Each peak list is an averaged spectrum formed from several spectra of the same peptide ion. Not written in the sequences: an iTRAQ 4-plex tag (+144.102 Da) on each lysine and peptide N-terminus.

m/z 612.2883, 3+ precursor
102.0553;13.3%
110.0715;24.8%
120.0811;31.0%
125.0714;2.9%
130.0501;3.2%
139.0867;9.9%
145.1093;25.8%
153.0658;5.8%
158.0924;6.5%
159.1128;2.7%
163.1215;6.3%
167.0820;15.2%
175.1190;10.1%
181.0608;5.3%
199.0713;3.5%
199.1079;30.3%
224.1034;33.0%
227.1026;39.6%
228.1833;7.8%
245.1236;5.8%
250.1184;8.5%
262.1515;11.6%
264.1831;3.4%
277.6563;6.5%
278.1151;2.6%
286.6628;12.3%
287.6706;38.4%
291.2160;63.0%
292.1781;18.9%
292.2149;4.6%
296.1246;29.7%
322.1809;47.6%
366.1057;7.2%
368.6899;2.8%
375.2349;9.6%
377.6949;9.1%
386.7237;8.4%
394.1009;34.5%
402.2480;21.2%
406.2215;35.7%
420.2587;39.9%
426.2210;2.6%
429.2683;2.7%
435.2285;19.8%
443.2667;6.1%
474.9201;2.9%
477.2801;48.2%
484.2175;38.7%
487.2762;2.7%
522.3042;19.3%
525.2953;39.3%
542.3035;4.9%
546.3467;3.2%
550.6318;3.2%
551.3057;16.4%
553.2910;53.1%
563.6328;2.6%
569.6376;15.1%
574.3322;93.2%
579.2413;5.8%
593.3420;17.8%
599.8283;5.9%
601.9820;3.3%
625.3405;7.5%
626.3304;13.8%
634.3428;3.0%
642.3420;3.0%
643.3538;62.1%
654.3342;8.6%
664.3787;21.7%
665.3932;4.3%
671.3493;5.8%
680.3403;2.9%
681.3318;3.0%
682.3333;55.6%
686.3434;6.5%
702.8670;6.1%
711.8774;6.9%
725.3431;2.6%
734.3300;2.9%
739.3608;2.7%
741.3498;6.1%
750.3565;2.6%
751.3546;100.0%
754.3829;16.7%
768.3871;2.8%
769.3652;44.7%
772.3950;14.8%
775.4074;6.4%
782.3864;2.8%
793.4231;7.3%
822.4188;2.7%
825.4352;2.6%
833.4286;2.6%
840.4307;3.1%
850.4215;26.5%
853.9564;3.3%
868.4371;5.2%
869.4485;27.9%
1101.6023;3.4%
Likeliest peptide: FNFESVPES[Phospho]PGEK (confidence 0.99)
Mods: phosphorylation on S9 | Explained intensity: 68% | From protein: Trafficking protein particle complex subunit 9 (Trappc9, Q3U0M1) | Location: 945-957 | Residues the ladder does not order: P7-S9
What each peak is:
y1 291.2160
y2 420.2587
y3 477.2801
y4 574.3322
y4 2+ 287.6706
y7 2+ 484.2175
b1 292.1781
b2 406.2215
b3 553.2910
b4 682.3333
b5 769.3652
b6 868.4371
y2-H2O 402.2480
y5-H3PO4 643.3538
y5-H3PO4 2+ 322.1809
y6-H3PO4 772.3950
y7-H3PO4 869.4485
y7-H3PO4 2+ 435.2285
b5-H2O 751.3546
b6-H2O 850.4215
a1 264.1831
a3 525.2953
a4 654.3342
a6 840.4307
int. PE-CO 199.1079
int. PE 227.1026
int. PES[Phospho] 394.1009
imm E 102.0553
imm F 120.0811
tag ion 145.1093
y1 13C 292.2149

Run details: The sample was sourced from Mus musculus. Fragmentation = HCD.